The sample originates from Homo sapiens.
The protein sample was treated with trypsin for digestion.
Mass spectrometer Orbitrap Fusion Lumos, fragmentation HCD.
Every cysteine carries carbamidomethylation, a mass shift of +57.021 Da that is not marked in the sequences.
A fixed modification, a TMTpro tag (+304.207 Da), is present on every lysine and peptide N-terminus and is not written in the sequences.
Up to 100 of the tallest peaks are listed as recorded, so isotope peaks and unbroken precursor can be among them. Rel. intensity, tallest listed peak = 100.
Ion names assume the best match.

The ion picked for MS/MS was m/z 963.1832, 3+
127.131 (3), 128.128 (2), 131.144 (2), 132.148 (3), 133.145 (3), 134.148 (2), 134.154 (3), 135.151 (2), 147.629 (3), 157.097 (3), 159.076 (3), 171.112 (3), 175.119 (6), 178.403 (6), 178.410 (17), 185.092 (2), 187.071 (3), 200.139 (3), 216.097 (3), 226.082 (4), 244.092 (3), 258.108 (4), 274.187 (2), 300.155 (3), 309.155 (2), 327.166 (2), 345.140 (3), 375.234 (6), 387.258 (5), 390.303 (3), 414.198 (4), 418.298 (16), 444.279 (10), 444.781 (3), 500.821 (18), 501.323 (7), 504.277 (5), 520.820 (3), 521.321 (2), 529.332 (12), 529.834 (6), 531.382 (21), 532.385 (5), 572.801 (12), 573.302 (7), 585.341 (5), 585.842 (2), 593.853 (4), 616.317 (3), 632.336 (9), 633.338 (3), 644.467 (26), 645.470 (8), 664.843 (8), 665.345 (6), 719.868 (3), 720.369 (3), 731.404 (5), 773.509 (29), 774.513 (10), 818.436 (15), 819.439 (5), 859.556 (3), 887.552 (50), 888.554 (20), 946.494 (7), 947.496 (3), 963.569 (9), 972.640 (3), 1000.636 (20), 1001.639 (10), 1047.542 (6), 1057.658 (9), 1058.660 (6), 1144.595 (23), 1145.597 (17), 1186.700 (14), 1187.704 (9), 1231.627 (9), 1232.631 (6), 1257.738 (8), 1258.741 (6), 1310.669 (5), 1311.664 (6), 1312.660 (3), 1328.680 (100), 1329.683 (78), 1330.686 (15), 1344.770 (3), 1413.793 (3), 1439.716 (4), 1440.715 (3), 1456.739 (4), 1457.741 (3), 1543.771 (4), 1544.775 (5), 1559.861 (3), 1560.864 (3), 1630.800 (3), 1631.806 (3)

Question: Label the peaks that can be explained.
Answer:
- y1, 175.119
- y2, 274.187
- y3, 375.234
- y4, 504.277
- y5, 632.336
- y6, 731.404
- y7, 818.436
- y8, 946.494
- y9, 1047.542
- y10, 1144.595
- y10(2+), 572.801
- y11, 1231.627
- y11(2+), 616.317
- y12, 1328.680
- y12(2+), 664.843
- y13, 1456.739
- y14, 1543.771
- y15, 1630.800
- b1, 418.298
- b2, 531.382
- b3, 644.467
- b4, 773.509
- b5, 887.552
- b6, 1000.636
- b7, 1057.658
- b8, 1186.700
- b9, 1257.738
- b10, 1344.770
- b12, 1559.861
- y12-H2O, 1310.669
- y12-NH3, 1311.664
- y13-NH3, 1439.716
- y13-H2O(2+), 719.868
- b11-H2O, 1413.793
- a1, 390.303
- a5, 859.556
- a6, 972.640
- int(PS-CO), 157.097
- int(AS), 159.076
- int(LG), 171.112
- int(PS), 185.092
- int(GE), 187.071
- int(SQ), 216.097
- int(EN-H2O), 226.082
- int(EN), 244.092
- int(QE), 258.108
- int(LGE), 300.155
- int(PTQ-H2O), 309.155
- int(PTQ), 327.166
- int(GEAS), 345.140
- int(ENLG), 414.198
- tag reporter, 127.131
- tag reporter, 128.128
- tag reporter, 131.144
- tag reporter, 132.148
- tag reporter, 133.145
- tag reporter, 134.148
- tag reporter, 134.154
- tag reporter, 135.151
- b2+i, 532.385
- y10(2+)+i, 573.302
- y5+i, 633.338
- b3+i, 645.470
- y12(2+)+i, 665.345
- y13-H2O(2+)+i, 720.369
- b4+i, 774.513
- y7+i, 819.439
- b5+i, 888.554
- y8+i, 947.496
- b6+i, 1001.639
- b7+i, 1058.660
- y10+i, 1145.597
- b8+i, 1187.704
- y11+i, 1232.631
- b9+i, 1258.741
- y12-NH3+i, 1312.660
- y12+i, 1329.683
- y12+2i, 1330.686
- y13-NH3+i, 1440.715
- y13+i, 1457.741
- y14+i, 1544.775
- b12+i, 1560.864
- y15+i, 1631.806

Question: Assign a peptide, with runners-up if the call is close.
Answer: ILLENLGEASSQPSPTQSVQETVR
Match confidence: 99%

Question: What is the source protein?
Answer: Intermembrane lipid transfer protein VPS13C (VPS13C, Q709C8), residues 1881 to 1904.

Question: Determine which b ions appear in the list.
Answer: b1, b2, b3, b4, b5, b6, b7, b8, b9, b10 and b12.

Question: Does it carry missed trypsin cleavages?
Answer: Zero.